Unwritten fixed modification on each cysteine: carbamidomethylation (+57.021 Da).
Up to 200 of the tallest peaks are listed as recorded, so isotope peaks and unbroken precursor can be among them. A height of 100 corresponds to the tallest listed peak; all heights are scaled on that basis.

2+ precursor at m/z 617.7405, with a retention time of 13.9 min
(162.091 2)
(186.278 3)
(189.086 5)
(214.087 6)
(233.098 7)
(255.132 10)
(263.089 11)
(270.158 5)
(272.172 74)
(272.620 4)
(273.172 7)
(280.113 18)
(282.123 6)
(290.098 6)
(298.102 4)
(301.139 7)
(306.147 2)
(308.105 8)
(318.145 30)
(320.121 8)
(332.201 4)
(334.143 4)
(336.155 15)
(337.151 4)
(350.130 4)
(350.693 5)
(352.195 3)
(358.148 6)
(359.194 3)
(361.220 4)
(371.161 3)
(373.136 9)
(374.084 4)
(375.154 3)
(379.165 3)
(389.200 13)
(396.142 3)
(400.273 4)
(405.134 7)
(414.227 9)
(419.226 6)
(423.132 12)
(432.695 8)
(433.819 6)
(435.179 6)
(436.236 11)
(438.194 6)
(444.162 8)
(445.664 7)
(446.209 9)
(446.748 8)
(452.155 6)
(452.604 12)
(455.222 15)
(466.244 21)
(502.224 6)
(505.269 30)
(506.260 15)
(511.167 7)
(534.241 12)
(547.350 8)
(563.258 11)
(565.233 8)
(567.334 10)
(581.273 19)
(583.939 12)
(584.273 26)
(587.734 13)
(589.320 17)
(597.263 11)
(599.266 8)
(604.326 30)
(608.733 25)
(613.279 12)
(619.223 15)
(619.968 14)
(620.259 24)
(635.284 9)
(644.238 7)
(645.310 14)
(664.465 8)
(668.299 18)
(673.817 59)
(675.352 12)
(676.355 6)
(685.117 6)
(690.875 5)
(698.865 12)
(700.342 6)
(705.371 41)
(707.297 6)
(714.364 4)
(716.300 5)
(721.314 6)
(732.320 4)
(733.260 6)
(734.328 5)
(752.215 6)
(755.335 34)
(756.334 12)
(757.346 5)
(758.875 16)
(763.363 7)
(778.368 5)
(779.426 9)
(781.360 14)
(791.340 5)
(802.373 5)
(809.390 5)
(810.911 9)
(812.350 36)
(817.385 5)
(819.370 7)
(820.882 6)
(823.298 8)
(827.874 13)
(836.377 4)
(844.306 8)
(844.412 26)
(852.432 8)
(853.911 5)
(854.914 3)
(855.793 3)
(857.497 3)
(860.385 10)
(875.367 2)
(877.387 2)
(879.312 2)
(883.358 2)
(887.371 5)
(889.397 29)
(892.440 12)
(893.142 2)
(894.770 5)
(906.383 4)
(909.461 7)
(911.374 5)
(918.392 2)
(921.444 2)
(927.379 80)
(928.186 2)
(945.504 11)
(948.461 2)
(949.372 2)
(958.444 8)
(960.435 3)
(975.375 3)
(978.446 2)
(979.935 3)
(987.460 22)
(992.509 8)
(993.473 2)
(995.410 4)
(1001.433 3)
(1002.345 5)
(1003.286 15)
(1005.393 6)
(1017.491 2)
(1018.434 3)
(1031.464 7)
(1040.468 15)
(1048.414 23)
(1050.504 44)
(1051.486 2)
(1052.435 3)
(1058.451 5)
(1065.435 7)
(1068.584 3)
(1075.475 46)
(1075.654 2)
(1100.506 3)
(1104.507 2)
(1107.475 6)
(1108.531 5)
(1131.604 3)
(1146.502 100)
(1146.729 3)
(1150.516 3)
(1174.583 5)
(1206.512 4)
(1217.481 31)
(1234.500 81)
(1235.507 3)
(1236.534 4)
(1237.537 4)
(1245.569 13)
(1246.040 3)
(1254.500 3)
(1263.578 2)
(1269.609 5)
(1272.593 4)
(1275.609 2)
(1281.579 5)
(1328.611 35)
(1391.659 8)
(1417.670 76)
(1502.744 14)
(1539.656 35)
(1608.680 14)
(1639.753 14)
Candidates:
  CFDGSSDGFSR: 0.99
Molecular formula: C50H71N15O20S; Calculated mass: 1233.4721 Da; Intensity explained: 13%; Bond coverage: 6 of 10
Fragment ions:
280.11  a2+
290.10  b2-H2O+
308.11  b2+
423.13  b3+
466.24  y4+
563.26  y5-H2O+
581.27  y5+
608.73  parent-H2O++
668.30  y6+
755.34  y7+
756.33  y7+ isotope
812.35  y8+
927.38  y9+
Likely also present: FSTVAGESGSADTVRDPR, 3+, precursor 617.97. Ions: y2+ 272.17, b3+ 336.16, b5+ 506.26, b9+ 836.38, y14+ 1417.67

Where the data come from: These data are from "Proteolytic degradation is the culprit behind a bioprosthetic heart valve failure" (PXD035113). This sample is of Homo sapiens origin. The proteins were cleaved with trypsin. The instrument in this experiment was maXis.